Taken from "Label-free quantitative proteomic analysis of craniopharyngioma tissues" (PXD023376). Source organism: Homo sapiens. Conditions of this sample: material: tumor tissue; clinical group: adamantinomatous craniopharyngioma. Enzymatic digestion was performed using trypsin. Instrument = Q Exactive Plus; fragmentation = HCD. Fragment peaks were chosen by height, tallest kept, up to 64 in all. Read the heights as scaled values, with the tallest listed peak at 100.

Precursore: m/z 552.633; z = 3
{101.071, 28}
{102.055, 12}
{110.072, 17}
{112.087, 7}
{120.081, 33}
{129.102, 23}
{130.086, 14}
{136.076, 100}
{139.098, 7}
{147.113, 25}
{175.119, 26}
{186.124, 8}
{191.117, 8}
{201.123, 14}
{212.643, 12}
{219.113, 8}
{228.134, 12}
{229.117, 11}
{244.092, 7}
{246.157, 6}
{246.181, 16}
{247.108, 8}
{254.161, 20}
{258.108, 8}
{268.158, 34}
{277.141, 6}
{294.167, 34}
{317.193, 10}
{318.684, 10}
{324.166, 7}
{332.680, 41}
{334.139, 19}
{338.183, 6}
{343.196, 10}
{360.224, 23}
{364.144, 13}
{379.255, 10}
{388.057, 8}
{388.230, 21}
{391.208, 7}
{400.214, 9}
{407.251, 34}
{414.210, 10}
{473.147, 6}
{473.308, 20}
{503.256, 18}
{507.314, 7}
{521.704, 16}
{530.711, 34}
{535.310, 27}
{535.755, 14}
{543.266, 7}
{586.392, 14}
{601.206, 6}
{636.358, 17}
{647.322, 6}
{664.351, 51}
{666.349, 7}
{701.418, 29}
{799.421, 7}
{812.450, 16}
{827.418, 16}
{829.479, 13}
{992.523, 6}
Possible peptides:
1) RHLQEYQDLLNVK | 99%
Mods: none | Formula: C73H118N22O22 | Intensity explained: 69% | Bonds covered: 11 of 12 | Protein match: Glial fibrillary acidic protein (GFAP, P14136) | Taxon: Homo sapiens | Order not fixed by the main ion series: R1-H2
Matched peaks:
{101.071, 28} (immonium Q)
{102.055, 12} (immonium E)
{110.072, 17} (immonium H)
{112.087, 7} (immonium R-NH3)
{120.081, 33} (?)
{129.102, 23} (y1-H2O)
{130.086, 14} (y1-NH3)
{136.076, 100} (immonium Y)
{139.098, 7} (?)
{147.113, 25} (y1)
{175.119, 26} (?)
{186.124, 8} (?)
{191.117, 8} (?)
{201.123, 14} (int DL-CO)
{212.643, 12} (?)
{219.113, 8} (?)
{228.134, 12} (int LN)
{229.117, 11} (int DL)
{244.092, 7} (int QD)
{246.157, 6} (?)
{246.181, 16} (y2)
{247.108, 8} (?)
{254.161, 20} (?)
{258.108, 8} (int QE)
{268.158, 34} (b4++)
{277.141, 6} (b2-NH3)
{294.167, 34} (b2)
{317.193, 10} (?)
{318.684, 10} (?)
{324.166, 7} (b5-NH3++)
{332.680, 41} (b5++)
{334.139, 19} (?)
{338.183, 6} (?)
{343.196, 10} (y3-NH3)
{360.224, 23} (y3)
{364.144, 13} (?)
{379.255, 10} (a3)
{388.057, 8} (?)
{388.230, 21} (?)
{391.208, 7} (?)
{400.214, 9} (?)
{407.251, 34} (b3)
{414.210, 10} (b6++)
{473.147, 6} (?)
{473.308, 20} (y4)
{503.256, 18} (?)
{507.314, 7} (a4)
{521.704, 16} (?)
{530.711, 34} (?)
{535.310, 27} (b4)
{535.755, 14} (b8++)
{543.266, 7} (?)
{586.392, 14} (y5)
{601.206, 6} (?)
{636.358, 17} (a5)
{647.322, 6} (b5-NH3)
{664.351, 51} (b5)
{666.349, 7} (?)
{701.418, 29} (y6)
{799.421, 7} (a6)
{812.450, 16} (y7-NH3)
{827.418, 16} (b6)
{829.479, 13} (y7)
{992.523, 6} (?)